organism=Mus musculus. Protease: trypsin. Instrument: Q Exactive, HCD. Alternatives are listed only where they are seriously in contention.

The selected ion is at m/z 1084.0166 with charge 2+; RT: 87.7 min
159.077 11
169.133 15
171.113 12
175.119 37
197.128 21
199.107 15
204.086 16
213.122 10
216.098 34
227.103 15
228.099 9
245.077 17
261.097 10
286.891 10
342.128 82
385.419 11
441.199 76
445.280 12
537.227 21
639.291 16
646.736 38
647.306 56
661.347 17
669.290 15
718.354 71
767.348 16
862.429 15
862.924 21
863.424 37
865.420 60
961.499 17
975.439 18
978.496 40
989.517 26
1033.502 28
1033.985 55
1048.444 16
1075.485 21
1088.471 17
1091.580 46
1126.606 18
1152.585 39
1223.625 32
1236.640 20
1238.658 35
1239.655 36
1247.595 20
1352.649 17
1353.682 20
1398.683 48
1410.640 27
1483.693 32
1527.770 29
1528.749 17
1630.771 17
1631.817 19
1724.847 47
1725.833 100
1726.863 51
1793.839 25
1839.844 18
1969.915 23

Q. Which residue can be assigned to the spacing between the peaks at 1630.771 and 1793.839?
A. The step is 163.068; tyrosine (Y) has residue mass 163.063 and matches it.

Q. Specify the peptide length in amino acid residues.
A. 19 residues.

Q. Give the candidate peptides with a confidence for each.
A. SASQYFMEAYNTISEQAVK
Assignment confidence: confident

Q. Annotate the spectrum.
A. 445.280 y4 | 661.347 y6 | 989.517 y9 | 1152.585 y10 | 1223.625 y11 | 1352.649 y12 | 1483.693 y13 | 1630.771 y14 | 1793.839 y15 | 159.077 b2 | 537.227 b5 | 228.099 b3-H2O | 1075.485 precursor-NH3++
Apparently also in the isolation window: VPEDPTQC(+57.02)FLLFANQTER (2+), giving 175.119 y1 | 197.128 b2 | 441.199 b4 | 647.306 y5 | 978.496 y8 | 1091.580 y9 | 1398.683 y11